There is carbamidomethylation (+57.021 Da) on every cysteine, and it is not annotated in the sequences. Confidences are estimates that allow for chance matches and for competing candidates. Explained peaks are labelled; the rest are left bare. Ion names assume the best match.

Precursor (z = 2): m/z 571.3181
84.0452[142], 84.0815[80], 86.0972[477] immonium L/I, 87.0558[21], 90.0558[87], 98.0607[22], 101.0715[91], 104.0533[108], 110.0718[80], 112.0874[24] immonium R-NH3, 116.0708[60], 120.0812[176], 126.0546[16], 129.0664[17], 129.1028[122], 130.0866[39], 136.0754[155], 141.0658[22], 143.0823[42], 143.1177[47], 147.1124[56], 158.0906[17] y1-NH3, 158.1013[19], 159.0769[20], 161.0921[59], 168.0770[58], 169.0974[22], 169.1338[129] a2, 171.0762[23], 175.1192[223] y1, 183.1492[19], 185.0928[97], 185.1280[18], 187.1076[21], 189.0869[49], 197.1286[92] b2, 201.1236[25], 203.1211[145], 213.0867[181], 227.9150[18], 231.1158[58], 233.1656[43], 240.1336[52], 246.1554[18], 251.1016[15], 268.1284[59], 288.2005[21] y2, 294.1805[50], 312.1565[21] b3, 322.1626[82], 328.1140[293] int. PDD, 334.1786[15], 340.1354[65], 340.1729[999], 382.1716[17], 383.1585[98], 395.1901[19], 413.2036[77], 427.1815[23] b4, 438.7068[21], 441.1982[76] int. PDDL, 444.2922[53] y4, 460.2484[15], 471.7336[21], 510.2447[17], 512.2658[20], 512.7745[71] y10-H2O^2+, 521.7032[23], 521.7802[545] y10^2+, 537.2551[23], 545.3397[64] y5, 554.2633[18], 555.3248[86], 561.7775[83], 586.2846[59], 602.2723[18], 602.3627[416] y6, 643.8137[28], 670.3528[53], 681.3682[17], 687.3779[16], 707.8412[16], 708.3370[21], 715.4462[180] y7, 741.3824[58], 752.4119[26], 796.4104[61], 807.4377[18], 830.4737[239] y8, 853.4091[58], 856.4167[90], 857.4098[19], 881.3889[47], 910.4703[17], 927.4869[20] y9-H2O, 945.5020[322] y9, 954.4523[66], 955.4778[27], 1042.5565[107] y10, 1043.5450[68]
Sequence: VPDDLGTGVLR
Reliability: 90%
Modifications: none | Precursor error: +6.8 ppm | Intensity explained: 41% | Source protein: Alpha-2-macroglobulin (MXAN_0585, Q1DES0) | Position in protein: 367-377 | Protein's organism: Myxococcus xanthus

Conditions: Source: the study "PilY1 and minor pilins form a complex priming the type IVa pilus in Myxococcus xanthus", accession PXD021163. The sample was obtained from Myxococcus xanthus DK 1622. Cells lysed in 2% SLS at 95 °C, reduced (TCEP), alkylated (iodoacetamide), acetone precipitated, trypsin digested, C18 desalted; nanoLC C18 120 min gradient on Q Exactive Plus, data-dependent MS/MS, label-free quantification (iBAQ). The sample: strain: DK1622 derivative. The proteins underwent trypsin digestion.